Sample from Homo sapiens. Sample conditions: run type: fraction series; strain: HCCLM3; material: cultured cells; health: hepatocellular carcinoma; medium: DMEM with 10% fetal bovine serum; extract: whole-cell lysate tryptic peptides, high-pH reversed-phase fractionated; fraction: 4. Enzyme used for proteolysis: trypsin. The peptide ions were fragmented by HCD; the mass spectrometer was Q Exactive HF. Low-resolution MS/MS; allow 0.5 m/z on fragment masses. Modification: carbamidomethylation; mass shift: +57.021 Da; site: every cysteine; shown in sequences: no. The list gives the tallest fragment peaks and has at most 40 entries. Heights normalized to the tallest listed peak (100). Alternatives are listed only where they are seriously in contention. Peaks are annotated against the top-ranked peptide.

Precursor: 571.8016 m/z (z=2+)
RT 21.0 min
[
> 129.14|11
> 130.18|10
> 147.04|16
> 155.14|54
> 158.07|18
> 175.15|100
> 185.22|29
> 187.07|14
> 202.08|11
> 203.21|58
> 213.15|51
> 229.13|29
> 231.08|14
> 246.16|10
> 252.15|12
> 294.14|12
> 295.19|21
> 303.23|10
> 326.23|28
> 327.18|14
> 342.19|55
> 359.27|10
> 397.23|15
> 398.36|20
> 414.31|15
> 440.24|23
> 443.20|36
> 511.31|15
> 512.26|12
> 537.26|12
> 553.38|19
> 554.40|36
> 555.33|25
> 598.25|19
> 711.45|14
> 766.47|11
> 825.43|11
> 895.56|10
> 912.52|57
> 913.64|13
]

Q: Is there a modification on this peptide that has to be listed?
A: No, none.

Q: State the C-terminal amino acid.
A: K, lysine.

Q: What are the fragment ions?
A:
203.21 → a2
912.52 → y9
213.15 → b2-H2O
229.13 → y2-NH3
440.24 → y4
598.25 → y6
147.04 → y1
511.31 → y5
711.45 → y7
231.08 → b2
913.64 → y9 13C
825.43 → y8
129.14 → y1-H2O
246.16 → y2
303.23 → y3

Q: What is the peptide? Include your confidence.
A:
1) VMSNLSAHGVK 0.99

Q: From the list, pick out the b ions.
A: b2.